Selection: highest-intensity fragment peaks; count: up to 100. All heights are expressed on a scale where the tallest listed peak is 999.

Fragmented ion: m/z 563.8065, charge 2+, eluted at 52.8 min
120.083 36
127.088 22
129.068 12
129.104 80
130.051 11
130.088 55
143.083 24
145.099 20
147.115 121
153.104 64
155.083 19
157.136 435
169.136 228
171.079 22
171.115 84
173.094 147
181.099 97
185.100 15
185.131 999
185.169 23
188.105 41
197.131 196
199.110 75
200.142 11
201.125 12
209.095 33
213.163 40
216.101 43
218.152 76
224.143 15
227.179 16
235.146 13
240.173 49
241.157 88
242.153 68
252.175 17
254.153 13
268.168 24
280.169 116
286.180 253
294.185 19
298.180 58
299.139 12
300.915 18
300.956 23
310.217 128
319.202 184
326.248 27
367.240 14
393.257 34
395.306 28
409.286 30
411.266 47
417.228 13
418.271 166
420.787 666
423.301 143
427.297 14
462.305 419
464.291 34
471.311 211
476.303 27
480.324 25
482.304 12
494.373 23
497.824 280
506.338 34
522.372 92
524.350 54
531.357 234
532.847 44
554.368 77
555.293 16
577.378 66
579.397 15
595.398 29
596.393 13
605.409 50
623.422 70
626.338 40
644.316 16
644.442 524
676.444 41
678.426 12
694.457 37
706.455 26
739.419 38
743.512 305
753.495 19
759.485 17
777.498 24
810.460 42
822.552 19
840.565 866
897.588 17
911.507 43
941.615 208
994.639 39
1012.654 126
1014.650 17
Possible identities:
1. NTTAIANFFK (high)
Mods: none
Formula: C52H79N13O15
Calculated monoisotopic mass: 1125.5819 Da
Precursor mass error: +14.7 ppm
Intensity explained: 6%
Source protein: Endonuclease MutS2 (mutS2, A0A9Q3XTJ0)
Residues: 98-107
Neutral mass: 1125.598 Da
Stretches of unproven order: N1-T2, N7-F8
Matched peaks: 147.115 = y1, 129.104 = y1-H2O, 130.088 = y1-NH3, 216.101 = b2, 911.507 = y8, 810.460 = y7, 188.105 = a2, 626.338 = y5, 739.419 = y6, 120.083 = immonium F, 294.185 = y2, 555.293 = y4, 299.139 = b3-H2O
Further peaks fit a co-eluting peptide: IATPVLLVTAK/2 at m/z 563.37, with 185.131 = b2, 218.152 = y2, 286.180 = b3, 319.202 = y3, 418.271 = y4, 482.304 = b5, 531.357 = y5, 644.442 = y6, 743.512 = y7, 840.565 = y8, 941.615 = y9, 1012.654 = y10

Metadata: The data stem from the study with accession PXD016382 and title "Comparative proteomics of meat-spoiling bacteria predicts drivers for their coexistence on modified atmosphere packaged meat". Experimental condition: material: bacterial cells; medium: meat simulation medium; time: exponential growth phase. Protein cleavage by trypsin. Acquisition: HCD on Q Exactive HF-X.